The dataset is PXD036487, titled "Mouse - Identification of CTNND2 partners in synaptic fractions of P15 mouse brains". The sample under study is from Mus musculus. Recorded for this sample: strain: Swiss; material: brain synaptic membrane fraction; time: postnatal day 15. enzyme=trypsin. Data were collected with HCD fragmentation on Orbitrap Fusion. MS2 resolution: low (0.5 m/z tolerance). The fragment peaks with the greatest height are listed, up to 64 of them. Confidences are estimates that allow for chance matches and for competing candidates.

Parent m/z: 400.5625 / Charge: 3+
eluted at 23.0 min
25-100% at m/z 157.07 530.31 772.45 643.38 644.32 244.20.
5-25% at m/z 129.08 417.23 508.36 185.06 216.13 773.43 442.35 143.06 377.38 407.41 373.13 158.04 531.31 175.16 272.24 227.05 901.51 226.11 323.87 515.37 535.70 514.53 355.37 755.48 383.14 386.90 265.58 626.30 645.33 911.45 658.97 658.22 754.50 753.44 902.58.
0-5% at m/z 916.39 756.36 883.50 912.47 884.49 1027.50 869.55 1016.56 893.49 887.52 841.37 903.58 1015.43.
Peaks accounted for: 129.08 -> y1-H2O; 157.07 -> a2; 185.06 -> b2; 265.58 -> y4(2+); 383.14 -> b7-H2O(2+); 386.90 -> y6(2+); 417.23 -> y3; 442.35 -> y7-H2O(2+); 508.36 -> y8(2+); 530.31 -> y4; 531.31 -> y4 iso1; 626.30 -> y5-NH3; 643.38 -> y5; 754.50 -> y6-H2O; 772.45 -> y6; 773.43 -> y6 iso1; 883.50 -> y7-H2O; 901.51 -> y7; 902.58 -> y7 iso1; 1015.43 -> y8
Putative peptide: ALNEEIINRK, 0.99
Elemental formula: C51H90N16O17; Calculated monoisotopic mass: 1198.6670 Da; Explained intensity: 57%; Cleavages seen: 6 of 9; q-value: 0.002; Taxon: Mus musculus; Measured neutral mass: 1198.666 Da; Order not fixed by the main ion series: A1-L2, N8-K10